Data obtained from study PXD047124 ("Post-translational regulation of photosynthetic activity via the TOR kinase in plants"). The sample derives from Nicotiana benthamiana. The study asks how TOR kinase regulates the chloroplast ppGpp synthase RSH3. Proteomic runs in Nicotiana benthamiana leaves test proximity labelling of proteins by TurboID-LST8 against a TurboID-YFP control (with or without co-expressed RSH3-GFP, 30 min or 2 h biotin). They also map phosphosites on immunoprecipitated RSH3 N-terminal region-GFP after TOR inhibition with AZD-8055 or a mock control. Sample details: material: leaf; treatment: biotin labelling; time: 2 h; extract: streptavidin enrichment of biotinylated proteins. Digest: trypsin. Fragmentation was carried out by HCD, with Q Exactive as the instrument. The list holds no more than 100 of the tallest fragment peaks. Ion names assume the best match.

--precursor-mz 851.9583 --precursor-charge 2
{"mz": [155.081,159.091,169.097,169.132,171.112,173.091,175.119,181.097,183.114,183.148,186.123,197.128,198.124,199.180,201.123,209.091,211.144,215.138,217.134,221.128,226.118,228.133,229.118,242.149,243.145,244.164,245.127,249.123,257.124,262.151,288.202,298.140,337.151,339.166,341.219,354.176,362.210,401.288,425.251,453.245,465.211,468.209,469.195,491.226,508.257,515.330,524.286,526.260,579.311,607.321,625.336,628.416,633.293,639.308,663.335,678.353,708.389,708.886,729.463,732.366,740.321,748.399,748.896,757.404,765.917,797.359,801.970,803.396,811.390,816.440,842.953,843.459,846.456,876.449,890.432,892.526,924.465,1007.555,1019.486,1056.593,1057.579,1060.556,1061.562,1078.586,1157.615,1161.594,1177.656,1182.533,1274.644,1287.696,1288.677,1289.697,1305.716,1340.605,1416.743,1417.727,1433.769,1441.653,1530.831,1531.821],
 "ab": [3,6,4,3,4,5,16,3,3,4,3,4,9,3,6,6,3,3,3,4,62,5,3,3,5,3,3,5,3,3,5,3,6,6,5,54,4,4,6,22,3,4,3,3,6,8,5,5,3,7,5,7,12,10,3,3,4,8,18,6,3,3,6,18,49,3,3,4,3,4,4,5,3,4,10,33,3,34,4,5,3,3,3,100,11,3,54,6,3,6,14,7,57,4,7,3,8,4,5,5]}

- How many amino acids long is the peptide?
  It contains 15 residues.

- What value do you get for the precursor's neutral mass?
  First m/z − 1.00728, then × 2: 1701.902 Da.

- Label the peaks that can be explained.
  y1 +R	175.119
y2 +L	288.202
y3 +L	401.288
y4 +N	515.330
y5 +L	628.416
y6 +T	729.463
y7 +Y	892.526
y8 +D	1007.555
y9 +A	1078.586
y10 +V	1177.656
y11 +Q	1305.716
y12 +Q	1433.769
y13 +P	1530.831
y13++	765.917
y14++ +T	816.440
b2 +AT	173.091
b5 +PQQ	526.260
b6 +V	625.336
b8 +AD	811.390
y9-NH3	1061.562
y11-H2O	1287.696
y11-NH3	1288.677
y12-NH3	1416.743
y12-H2O++	708.389
y12-NH3++	708.886
y13-NH3++	757.404
b2-H2O	155.081
b5-H2O	508.257
b6-H2O	607.321
b7-H2O	678.353
a3	242.149
parent-H2O++	842.953
int VA	171.112
int TL-H2O	197.128
int PQ-CO	198.124
int TL	215.138
int PQ	226.118
int QV	228.133
int QQ	257.124
int LNL	341.219
int PQQ	354.176
int PQQV	453.245
int PQQVA	524.286
int PQQVAD	639.308
parent-H2O++ 13C	843.459

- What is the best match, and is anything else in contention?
  ATPQQVADYTLNLLR [secure]

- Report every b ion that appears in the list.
  b2, b5, b6 and b8.